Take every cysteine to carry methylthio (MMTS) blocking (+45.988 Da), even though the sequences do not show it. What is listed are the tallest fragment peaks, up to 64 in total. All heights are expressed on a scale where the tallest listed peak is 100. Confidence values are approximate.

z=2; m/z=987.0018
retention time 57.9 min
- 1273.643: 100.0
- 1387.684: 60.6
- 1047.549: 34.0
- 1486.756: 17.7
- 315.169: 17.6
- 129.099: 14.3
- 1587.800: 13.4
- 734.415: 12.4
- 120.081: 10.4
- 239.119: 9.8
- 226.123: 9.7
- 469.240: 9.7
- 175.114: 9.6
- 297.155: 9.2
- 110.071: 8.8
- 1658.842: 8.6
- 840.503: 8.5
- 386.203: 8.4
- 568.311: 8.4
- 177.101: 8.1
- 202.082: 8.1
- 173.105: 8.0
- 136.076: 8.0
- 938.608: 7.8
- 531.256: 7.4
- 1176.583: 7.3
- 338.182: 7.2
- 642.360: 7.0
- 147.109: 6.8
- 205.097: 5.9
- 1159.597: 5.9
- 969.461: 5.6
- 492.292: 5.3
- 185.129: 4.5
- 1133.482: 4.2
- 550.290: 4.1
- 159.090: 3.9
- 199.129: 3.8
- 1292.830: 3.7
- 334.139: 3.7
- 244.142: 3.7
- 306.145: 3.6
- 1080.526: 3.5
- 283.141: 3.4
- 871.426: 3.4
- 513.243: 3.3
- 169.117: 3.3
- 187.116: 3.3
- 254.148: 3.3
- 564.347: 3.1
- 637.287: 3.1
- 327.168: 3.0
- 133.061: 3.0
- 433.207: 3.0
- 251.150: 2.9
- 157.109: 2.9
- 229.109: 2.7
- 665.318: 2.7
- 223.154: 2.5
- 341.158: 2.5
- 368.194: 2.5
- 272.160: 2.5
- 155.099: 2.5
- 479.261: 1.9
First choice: NSIATVNPEPTDIEAFVR
ID confidence: almost certain
Competing matches: none close
Calculated mass: 1971.9902 Da | Intensity explained: 61% | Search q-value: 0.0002 | Precursor neutral mass: 1971.989 Da | Residues the ladder does not order: N1-S2, P10-D12, I13-E14, A15-R18
Peak labels:
120.081,imm(F)
157.109,y1-H2O
185.129,internal IA
202.082,b2
254.148,internal SIA-H2O
272.160,internal SIA
297.155,b3-H2O
315.169,b3
368.194,b4-H2O
386.203,b4
469.240,b5-H2O
492.292,y4
568.311,b6-H2O
734.415,y6
1047.549,y9
1176.583,y10
1273.643,y11
1387.684,y12
1486.756,y13
1587.800,y14
1658.842,y15

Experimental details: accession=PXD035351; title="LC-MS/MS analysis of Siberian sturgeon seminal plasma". Source organism: Acipenser baerii. Experimental condition: material: seminal plasma; treatment: LH-RH injection. The peptides result from digestion with trypsin. The spectra were recorded on Orbitrap Exploris 480.